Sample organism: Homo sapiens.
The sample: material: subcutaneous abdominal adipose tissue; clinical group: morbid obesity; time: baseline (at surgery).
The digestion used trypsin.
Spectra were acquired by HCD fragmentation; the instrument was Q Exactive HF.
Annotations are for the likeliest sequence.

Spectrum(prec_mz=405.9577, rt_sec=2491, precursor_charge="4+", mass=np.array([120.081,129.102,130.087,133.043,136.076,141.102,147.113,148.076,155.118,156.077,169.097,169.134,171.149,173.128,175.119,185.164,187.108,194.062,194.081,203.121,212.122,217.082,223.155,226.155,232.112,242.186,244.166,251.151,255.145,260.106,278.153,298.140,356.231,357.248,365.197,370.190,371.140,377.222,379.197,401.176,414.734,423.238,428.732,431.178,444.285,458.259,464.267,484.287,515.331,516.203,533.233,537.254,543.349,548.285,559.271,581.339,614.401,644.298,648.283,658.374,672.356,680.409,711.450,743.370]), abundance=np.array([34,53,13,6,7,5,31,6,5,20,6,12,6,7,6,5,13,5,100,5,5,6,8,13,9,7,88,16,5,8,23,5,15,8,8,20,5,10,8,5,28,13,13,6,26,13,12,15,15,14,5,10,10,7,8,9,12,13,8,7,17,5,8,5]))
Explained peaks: y1 (147.113); y2 (278.153); y3 (377.222); y4 (537.254); b3 (401.176); b4 (516.203); b5 (644.298); b6++ (379.197); b7++ (428.732); y1-H2O (129.102); y1-NH3 (130.087); y5-H2O (648.283); b6-H2O++ (370.190); imm(C(cam)) (133.043)
Rank 1: REDDKLVVEC(+57.02)VMK
Confidence: near certain
Modified residues: carbamidomethylation on C10 | Molecular formula: C67H117N19O23S2 | Monoisotopic mass: 1619.8011 Da | Mass error: +0.4 ppm | Cleavages seen: 9 of 12 | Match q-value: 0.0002 | Species: Homo sapiens | Neutral mass: 1619.802 Da | Order not fixed by the main ion series: R1-D3, V8-E9
Another precursor seems to contribute: LKTDVDVSLPK [z=3] - b2 (242.186); y2 (244.166); y3 (357.248); y4 (444.285); b4 (458.259); y5 (543.349); y6 (658.374); b6 (672.356)